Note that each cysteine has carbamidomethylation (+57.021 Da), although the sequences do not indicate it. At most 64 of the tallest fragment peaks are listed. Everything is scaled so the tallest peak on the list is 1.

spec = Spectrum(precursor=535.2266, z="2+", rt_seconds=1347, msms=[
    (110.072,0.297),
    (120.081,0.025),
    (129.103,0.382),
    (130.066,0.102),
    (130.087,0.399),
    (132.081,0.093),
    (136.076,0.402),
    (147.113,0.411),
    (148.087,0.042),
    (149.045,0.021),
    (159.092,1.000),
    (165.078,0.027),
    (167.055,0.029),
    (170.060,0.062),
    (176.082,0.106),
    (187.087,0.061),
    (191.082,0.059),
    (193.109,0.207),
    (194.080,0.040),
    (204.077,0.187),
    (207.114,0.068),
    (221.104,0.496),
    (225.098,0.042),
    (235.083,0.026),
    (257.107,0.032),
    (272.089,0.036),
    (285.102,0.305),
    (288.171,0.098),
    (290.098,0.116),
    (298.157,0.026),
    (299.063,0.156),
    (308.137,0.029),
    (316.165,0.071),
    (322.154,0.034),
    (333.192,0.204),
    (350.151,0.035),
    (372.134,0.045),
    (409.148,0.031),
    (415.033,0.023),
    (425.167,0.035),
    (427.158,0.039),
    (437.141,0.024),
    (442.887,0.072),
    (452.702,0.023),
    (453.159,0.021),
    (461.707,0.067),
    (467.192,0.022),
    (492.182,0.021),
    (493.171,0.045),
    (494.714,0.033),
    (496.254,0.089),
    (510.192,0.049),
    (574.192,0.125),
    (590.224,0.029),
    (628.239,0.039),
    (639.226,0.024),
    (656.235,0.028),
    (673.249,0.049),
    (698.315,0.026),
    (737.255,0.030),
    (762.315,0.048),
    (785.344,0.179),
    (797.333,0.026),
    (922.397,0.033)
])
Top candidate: M[+15.9949]HSSDYWK, confident, 99%
PTMs: oxidation on M1
Formula: C47H64N12O15S
Source protein: Formate acetyltransferase (pflB, A0AAE6IX37)
Residues: 2-9
Residues whose order the peaks leave open: S4-D5
Marked peaks:
147.113: y1
333.192: y2
496.254: y3
698.315: y5
785.344: y6
922.397: y7
461.707: y7²⁺
285.102: b2
372.134: b3
574.192: b5
737.255: b6
129.103: y1-H2O
130.087: y1-NH3
316.165: y2-NH3
452.702: y7-H2O²⁺
221.104: b2-CH4SO
308.137: b3-CH4SO
510.192: b5-CH4SO
257.107: a2
225.098: int(HS)
272.089: int(SSD-H2O)
290.098: int(SSD)
322.154: int(YW-CO)
350.151: int(YW)
427.158: int(HSSD)
453.159: int(SSDY)
110.072: immonium H
136.076: immonium Y
159.092: immonium W

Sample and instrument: Experimental condition: material: cell pellet. The peptides come from proteins digested with trypsin. Measurements were performed with Q Exactive as the instrument.